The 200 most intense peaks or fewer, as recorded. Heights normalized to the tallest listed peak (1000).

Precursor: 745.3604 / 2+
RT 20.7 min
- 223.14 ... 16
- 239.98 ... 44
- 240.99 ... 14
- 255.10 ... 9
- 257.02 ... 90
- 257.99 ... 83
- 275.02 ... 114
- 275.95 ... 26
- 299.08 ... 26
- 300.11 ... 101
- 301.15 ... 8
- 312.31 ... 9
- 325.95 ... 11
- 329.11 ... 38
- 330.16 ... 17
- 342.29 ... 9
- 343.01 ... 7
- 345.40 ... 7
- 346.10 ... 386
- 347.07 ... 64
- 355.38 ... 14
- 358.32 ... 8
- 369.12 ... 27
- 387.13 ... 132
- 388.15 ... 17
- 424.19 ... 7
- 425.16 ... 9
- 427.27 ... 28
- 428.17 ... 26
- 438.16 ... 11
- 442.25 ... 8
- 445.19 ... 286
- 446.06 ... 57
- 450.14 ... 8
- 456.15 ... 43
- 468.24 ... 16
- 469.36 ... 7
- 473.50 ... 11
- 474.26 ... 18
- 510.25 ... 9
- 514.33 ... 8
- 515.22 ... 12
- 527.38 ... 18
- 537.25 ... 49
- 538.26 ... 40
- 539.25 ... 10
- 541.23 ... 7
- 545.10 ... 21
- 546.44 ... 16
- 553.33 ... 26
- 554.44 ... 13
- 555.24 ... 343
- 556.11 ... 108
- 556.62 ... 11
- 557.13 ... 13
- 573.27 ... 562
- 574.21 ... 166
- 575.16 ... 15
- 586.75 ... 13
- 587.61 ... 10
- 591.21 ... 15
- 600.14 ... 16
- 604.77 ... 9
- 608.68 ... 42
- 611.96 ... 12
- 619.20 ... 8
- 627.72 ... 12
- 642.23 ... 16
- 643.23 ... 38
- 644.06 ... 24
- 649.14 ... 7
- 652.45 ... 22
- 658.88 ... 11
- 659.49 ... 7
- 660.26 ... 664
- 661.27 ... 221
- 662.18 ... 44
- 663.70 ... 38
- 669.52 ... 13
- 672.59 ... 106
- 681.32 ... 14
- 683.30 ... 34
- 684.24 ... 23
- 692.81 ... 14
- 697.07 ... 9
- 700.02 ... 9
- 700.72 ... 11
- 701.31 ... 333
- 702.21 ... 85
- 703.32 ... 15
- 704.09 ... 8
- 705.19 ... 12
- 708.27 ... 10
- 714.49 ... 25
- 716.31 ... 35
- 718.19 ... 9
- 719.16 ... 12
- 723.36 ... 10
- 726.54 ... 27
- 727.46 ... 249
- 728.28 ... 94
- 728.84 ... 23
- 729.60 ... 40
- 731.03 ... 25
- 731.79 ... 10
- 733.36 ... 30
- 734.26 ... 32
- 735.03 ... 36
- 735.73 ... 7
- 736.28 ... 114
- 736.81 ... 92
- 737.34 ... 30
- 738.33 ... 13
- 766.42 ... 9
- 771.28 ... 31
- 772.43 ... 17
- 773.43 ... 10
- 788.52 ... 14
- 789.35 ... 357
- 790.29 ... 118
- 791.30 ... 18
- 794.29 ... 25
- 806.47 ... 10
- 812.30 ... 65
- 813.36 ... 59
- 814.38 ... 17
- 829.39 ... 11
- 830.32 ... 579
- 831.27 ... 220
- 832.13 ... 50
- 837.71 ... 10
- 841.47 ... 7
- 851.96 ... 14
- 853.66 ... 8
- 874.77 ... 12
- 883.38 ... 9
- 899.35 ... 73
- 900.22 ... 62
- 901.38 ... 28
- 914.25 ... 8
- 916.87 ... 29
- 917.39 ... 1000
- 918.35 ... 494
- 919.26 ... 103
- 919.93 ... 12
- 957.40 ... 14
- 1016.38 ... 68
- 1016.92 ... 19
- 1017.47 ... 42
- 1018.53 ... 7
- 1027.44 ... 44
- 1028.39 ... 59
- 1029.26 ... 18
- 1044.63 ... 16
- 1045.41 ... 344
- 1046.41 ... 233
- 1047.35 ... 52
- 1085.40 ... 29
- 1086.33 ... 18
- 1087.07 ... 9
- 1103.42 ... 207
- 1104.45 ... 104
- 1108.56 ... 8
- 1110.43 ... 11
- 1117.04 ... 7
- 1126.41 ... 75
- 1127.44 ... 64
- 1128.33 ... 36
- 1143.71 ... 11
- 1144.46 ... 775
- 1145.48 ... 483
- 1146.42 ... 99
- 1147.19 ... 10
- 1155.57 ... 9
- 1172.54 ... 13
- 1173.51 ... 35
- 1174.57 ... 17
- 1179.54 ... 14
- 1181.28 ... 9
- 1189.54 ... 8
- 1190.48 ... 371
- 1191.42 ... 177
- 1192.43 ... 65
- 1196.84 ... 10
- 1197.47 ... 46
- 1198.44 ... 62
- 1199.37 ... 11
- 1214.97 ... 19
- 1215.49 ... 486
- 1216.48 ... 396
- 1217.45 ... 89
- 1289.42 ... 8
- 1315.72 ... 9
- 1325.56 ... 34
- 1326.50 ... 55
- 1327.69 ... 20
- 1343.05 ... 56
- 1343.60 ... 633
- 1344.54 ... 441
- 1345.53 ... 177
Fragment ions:
* 275.02 = y2 +QQ
* 346.10 = y3 +A
* 445.19 = y4 +V
* 660.26 = y6 +SQ
* 789.35 = y7 +E
* 917.39 = y8 +Q
* 1016.38 = y9 +V
* 1103.42 = y10 +S
* 1190.48 = y11 +S
* 300.11 = b3 +DAL
* 387.13 = b4 +S
* 701.31 = b7 +SVQ
* 830.32 = b8 +E
* 1045.41 = b10 +SQ
* 1144.46 = b11 +V
* 1215.49 = b12 +A
* 1343.60 = b13 +Q
* 257.02 = y2-H2O
* 329.11 = y3-NH3
* 427.27 = y4-H2O
* 643.23 = y6-NH3
* 771.28 = y7-H2O
* 1085.40 = y10-H2O
* 1173.51 = y11-NH3
* 369.12 = b4-H2O
* 456.15 = b5-H2O
* 683.30 = b7-H2O
* 812.30 = b8-H2O
* 1027.44 = b10-H2O
* 1028.39 = b10-NH3
* 1126.41 = b11-H2O
* 1197.47 = b12-H2O
* 1198.44 = b12-NH3
* 1325.56 = b13-H2O
* 1326.50 = b13-NH3
* 555.24 = b6-H2O or y5-H2O
* 573.27 = y5 or b6
* 736.28 = parent-H2O++
* 388.15 = b4 isotope
* 446.06 = y4 isotope
* 661.27 = y6 isotope
* 702.21 = b7 isotope
* 772.43 = y7-H2O isotope
* 790.29 = y7 isotope
* 831.27 = b8 isotope
* 918.35 = y8 isotope
* 1029.26 = b10-NH3 isotope
* 1046.41 = b10 isotope
* 1086.33 = y10-H2O isotope
* 1104.45 = y10 isotope
* 1145.48 = b11 isotope
* 1174.57 = y11-NH3 isotope
* 1191.42 = y11 isotope
* 1199.37 = b12-NH3 isotope
* 1216.48 = b12 isotope
* 1327.69 = b13-NH3 isotope
* 1344.54 = b13 isotope
Plausible peptides:
- DALSSVQESQVAQQ: almost certain, 99%
PTMs: none
Formula: C60H100N18O26
Error: +0.4 ppm
Explained intensity: 75%
Bond coverage: 10 of 13
Protein: Apolipoprotein C-III (APOC3, P02656)
Position in protein: 45-58
Residues whose order the peaks leave open: D1-L3, S9-Q10

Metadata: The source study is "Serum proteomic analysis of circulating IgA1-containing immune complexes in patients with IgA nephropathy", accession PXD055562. The sample under study is from Homo sapiens. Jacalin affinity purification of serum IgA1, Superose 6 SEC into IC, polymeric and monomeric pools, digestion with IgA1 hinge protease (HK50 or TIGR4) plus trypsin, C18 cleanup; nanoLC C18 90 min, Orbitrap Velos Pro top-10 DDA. Proteins were cut into peptides with trypsin. For these measurements the instrument was LTQ Orbitrap Velos. Fragment m/z values are accurate only to about 0.5.